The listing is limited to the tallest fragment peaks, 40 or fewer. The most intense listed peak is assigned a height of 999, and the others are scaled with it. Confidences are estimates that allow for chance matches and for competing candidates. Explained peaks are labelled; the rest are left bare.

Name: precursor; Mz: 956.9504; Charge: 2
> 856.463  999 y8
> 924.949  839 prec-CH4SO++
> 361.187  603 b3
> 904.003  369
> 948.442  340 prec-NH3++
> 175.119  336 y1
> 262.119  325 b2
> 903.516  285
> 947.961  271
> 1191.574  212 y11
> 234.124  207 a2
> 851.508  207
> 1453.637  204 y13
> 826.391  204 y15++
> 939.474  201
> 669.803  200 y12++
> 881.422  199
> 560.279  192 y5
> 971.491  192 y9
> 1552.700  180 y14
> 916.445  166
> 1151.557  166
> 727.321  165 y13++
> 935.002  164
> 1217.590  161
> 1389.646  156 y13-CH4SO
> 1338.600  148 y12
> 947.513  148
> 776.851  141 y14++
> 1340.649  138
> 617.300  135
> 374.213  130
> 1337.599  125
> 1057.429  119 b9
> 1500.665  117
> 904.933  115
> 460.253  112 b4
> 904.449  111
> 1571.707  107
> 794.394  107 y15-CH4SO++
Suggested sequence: NFVVDM(ox)GYDPAKGE(me)GQR 0.50

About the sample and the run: Proteolysis was carried out with trypsin. Spectra were recorded on Q Exactive using HCD fragmentation.